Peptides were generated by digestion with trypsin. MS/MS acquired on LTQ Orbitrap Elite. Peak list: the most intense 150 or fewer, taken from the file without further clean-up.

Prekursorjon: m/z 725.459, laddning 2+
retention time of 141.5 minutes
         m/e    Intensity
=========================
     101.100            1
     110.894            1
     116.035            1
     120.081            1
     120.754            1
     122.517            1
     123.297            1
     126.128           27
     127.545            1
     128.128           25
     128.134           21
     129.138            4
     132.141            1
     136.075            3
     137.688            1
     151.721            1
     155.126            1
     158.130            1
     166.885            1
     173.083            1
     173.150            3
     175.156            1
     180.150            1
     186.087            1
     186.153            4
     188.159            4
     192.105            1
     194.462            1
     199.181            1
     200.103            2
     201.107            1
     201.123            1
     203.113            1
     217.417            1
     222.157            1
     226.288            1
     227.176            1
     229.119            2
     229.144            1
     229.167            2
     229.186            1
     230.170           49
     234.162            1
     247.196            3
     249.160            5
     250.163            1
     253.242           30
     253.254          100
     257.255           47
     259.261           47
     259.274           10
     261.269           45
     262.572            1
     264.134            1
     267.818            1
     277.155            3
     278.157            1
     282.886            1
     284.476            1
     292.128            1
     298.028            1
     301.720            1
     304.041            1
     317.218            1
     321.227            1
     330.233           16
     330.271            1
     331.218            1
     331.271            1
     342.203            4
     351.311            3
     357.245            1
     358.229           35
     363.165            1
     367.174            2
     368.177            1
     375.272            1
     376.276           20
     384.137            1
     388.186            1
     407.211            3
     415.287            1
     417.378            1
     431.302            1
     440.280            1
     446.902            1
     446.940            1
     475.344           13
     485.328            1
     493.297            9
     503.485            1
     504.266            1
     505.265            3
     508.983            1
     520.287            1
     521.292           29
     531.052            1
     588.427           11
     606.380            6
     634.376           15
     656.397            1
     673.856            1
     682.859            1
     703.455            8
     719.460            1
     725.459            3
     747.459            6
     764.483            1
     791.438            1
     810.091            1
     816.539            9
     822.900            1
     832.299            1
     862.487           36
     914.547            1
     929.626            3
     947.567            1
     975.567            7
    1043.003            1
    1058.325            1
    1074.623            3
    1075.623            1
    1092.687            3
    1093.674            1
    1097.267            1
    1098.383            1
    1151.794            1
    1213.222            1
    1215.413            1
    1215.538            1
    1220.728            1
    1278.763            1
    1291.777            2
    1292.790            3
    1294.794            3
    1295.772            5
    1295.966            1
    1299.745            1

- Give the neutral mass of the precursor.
  The m/z less the proton mass (1.00728), all multiplied by 2, is 1448.903 Da.

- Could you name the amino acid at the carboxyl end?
  Residue: lysine (K).

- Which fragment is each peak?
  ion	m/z
y1+ +K(tmt)	376.276
y2+ +V	475.344
y3+ +I	588.427
y4+ +D	703.455
y5+ +L	816.539
y6+ +I	929.626
y7+ +Y	1092.687
b1+ +(tmt)-Q	358.229
b2+ +Y	521.292
b3+ +I	634.376
b4+ +L	747.459
b5+ +D	862.487
b6+ +I	975.567
b2-NH3+	504.266
a1+	330.233
a2+	493.297
a3+	606.380
a4+	719.460
parent++	725.459
internal ILD	342.203
internal YILD	505.265
Imm-Y	136.075
cleaved tag	230.170
reporter ion	126.128
reporter ion	128.128
reporter ion	128.134
reporter ion	129.138

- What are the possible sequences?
  (tmt)-QYILDIVK(tmt)
Probability correct: 99%
Alternative assignments: none in contention